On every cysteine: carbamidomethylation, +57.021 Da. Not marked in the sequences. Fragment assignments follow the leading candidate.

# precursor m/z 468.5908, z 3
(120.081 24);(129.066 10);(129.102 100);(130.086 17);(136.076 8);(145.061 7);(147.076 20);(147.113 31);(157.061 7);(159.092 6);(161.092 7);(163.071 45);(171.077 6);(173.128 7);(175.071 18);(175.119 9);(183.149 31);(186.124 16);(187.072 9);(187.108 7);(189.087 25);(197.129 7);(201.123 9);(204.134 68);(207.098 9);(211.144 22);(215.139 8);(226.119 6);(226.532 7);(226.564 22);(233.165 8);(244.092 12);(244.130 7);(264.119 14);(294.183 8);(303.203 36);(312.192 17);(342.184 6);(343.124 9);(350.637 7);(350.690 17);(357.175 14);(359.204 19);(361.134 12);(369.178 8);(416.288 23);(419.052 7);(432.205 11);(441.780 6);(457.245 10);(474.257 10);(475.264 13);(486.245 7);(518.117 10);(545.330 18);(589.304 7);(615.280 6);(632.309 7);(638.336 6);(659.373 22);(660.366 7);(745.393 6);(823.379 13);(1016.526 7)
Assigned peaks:
147.113,y1 +K
204.134,y2 +G
303.203,y3 +V
416.288,y4 +L
545.330,y5 +E
659.373,y6 +N
1016.526,y9 +DEL
638.336,y11²⁺ +MK
632.309,b5
745.393,b6 +L
129.102,y1-H2O
130.086,y1-NH3
186.124,y2-H2O
187.108,y2-NH3
615.280,b5-NH3
357.175,int ELN
Leading candidate: KMKDELNELVGK
Match confidence: near certain
Mods: none | Explained intensity: 40% | Cleavages seen: 9 of 11

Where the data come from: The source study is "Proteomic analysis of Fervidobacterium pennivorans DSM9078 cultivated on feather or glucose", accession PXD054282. The sample was taken from Fervidobacterium pennivorans DSM 9078. Recorded for this sample: strain: DSM 9078; genome: CP003260. The peptides result from digestion with trypsin. Data were collected on Orbitrap Exploris 480.